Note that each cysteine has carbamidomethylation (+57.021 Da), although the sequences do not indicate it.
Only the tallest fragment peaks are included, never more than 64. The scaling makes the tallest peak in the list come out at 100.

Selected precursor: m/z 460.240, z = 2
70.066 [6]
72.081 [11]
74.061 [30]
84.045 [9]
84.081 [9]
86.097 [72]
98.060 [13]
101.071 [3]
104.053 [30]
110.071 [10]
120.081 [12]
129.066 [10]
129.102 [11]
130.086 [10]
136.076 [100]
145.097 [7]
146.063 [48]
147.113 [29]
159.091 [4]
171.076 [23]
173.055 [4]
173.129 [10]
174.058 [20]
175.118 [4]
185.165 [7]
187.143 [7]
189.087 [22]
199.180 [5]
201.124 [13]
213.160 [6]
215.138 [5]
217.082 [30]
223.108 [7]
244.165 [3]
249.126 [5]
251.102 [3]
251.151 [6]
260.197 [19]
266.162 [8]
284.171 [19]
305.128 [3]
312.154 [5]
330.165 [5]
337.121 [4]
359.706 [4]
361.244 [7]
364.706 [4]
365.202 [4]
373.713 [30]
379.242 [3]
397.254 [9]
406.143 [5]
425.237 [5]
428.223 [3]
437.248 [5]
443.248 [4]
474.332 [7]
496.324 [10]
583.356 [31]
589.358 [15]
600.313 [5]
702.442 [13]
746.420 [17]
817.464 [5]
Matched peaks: 147.113 y1 +K, 284.171 y2 +H, 397.254 y3 +L, 496.324 y4 +V, 583.356 y5 +S, 746.420 y6 +Y, 373.713 y6^2, 174.058 b1 +(ac)-M, 337.121 b2 +Y, 129.102 y1-H2O, 130.086 y1-NH3, 266.162 y2-H2O, 379.242 y3-H2O, 364.706 y6-H2O^2, 365.202 y6-NH3^2, 406.143 b3-H2O, 146.063 a1, 185.165 int. VL-CO, 213.160 int. VL, 223.108 int. YS-CO, 251.102 int. YS, 251.151 int. LH, 437.248 int. SVLH, 72.081 imm V, 84.081 imm K-NH3, 86.097 imm L/I, 104.053 imm M, 110.071 imm H, 136.076 imm Y
Best match: (ac)-MYSVLHK
Match confidence: very high, 99%
Competing matches: none close
Mods: acetylation on the N-terminus
Chemical formula: C42H66N10O11S
Calculated monoisotopic mass: 918.4633 Da
Bond coverage: 6 of 6
Protein: WD repeat-containing protein 61 (PSYICH_LOCUS14868, A0A9P0DDE3)
Residues: 1-7
Precursor neutral mass: 918.465 Da

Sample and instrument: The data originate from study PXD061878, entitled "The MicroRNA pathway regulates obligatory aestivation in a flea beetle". Species sampled: Psylliodes chrysocephalus. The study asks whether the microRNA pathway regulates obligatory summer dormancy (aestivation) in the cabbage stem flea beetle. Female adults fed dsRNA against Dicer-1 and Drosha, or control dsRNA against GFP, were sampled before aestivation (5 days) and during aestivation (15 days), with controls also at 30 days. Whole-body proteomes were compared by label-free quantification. Experimental condition: material: whole body, adult females (pool of 4). The digestion used trypsin. MS2 spectra: HCD, acquired on Q Exactive.